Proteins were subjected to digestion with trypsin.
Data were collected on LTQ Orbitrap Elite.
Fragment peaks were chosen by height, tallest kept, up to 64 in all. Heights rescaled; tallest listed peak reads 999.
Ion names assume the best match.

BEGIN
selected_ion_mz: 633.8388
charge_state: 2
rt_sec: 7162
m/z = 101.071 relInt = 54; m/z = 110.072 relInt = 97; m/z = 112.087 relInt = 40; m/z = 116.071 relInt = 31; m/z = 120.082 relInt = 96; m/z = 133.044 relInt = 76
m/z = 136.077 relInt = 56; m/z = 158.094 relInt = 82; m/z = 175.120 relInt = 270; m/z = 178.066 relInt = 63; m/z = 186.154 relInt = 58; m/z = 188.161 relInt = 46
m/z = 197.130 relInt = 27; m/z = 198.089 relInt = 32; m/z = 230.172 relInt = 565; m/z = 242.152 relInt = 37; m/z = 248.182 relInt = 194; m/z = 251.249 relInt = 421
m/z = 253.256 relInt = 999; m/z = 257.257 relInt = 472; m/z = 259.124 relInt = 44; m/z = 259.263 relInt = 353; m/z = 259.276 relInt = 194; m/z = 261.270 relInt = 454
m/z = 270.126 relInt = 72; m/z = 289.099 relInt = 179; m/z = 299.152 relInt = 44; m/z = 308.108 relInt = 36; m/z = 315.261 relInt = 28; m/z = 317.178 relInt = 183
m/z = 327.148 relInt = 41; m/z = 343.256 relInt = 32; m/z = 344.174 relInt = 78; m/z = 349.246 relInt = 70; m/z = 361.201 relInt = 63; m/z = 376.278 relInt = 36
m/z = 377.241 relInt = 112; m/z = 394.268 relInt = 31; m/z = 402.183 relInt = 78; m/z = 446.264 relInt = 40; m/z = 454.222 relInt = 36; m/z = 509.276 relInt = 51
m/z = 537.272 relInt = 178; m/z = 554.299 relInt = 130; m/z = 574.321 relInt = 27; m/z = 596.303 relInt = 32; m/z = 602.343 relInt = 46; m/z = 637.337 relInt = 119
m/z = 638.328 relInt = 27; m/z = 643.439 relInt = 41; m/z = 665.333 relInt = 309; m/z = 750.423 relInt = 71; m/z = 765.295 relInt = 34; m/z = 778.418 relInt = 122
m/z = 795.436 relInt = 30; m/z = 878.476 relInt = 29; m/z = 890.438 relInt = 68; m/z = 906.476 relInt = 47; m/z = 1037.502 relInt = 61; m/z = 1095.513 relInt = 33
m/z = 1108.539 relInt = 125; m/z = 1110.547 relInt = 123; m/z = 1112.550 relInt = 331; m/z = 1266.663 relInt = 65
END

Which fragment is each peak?
101.07 = imm(Q), 112.09 = imm(R-NH3), 120.08 = imm(F), 133.04 = imm(C(cam)), 158.09 = y(1)-NH3, 175.12 = y(1), 230.17 = cleaved tag, 344.17 = y(2)-NH3, 349.25 = a(1), 361.20 = y(2), 377.24 = b(1), 402.18 = int(C[+57.0215]QL), 509.28 = a(2), 537.27 = b(2), 602.34 = y(4), 637.34 = a(3), 665.33 = b(3), 750.42 = a(4), 778.42 = b(4), 878.48 = a(5), 890.44 = y(6), 906.48 = b(5), 1266.66 = precursor

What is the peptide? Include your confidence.
[+229.1629]-FC[+57.0215]QLQWR
Chance of being right: 99%

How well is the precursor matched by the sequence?
The error is +7.0 ppm, given a calculated m/z of 633.8344.